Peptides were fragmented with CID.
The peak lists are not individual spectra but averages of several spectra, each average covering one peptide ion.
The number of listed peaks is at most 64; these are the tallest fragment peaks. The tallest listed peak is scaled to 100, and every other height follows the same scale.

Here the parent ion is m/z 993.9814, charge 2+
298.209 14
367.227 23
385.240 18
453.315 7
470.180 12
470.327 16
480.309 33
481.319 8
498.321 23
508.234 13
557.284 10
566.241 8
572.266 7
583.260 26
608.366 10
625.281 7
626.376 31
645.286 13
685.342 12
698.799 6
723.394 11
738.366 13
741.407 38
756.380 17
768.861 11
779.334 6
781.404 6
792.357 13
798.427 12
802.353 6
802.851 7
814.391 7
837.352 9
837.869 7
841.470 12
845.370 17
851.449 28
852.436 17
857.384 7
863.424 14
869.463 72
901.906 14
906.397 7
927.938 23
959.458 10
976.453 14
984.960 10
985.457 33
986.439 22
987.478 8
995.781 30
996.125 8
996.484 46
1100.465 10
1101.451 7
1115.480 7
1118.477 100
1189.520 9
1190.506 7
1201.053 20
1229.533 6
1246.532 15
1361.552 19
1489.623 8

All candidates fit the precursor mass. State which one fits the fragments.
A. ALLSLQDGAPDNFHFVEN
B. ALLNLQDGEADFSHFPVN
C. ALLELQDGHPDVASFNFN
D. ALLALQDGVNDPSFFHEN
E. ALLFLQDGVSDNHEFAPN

(A)
For the b and y ions, the match counts are 20 for A, 5 for B, 4 for C, 5 for D and 4 for E.

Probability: 99%
Matched peaks: {"298.209": "b3+", "367.227": "b4-H2O+", "385.240": "b4+", "470.327": "a5+", "480.309": "b5-H2O+", "481.319": "b5-H2O+ isotope", "498.321": "b5+", "508.234": "y4+", "608.366": "b6-H2O+", "626.376": "b6+", "645.286": "y5+", "723.394": "b7-H2O+", "741.407": "b7+", "781.404": "b8-NH3+", "792.357": "y6+", "798.427": "b8+", "841.470": "a9+", "845.370": "y15++", "851.449": "b9-H2O+", "852.436": "b9-NH3+", "863.424": "b16++", "869.463": "b9+", "901.906": "y16++", "906.397": "y7+", "927.938": "b17++", "984.960": "precursor-H2O++", "985.457": "precursor-NH3++", "1100.465": "y9-H2O+", "1101.451": "y9-NH3+", "1118.477": "y9+", "1189.520": "y10+", "1190.506": "y10+ isotope", "1246.532": "y11+", "1361.552": "y12+", "1489.623": "y13+"}